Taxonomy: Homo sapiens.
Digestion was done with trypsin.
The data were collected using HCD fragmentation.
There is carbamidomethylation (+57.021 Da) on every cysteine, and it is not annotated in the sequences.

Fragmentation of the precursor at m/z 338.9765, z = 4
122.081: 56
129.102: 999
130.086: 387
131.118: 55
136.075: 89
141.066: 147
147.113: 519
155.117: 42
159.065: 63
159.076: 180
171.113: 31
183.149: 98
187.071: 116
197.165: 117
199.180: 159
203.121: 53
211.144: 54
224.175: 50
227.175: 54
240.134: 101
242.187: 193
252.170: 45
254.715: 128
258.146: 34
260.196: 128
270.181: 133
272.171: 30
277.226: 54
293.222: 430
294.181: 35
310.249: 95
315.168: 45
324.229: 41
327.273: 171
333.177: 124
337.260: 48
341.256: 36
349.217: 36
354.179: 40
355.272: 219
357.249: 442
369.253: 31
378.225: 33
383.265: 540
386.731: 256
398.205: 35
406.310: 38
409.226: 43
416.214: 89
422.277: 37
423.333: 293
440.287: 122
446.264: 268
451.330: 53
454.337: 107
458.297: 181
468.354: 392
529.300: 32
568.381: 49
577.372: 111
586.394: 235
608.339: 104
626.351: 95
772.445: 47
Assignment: LKLLLGEKTPLK
Reliability: 99%
Other contenders: none in contention
Modified residues: none
Molecular formula: C64H117N15O16
Theoretical neutral mass: 1351.8803 Da
Matched intensity: 51%
Source protein: Zinc finger matrin-type protein 4 (ZMAT4, Q9H898)
Position in protein: 103-114
Stretches of unproven order: L1-K2, G6-E7
Peak annotations:
  129.102 y1-H2O
  130.086 y1-NH3
  147.113 y1
  224.175 b2-H2O
  242.187 b2
  260.196 y2
  315.168 int GEK
  327.273 a3
  337.260 b3-H2O
  349.217 y6-H2O(2+)
  355.272 b3
  357.249 y3
  386.731 y7(2+)
  416.214 int GEKT
  440.287 y4-H2O
  451.330 b4-NH3
  458.297 y4
  468.354 b4
  568.381 y5-H2O
  586.394 y5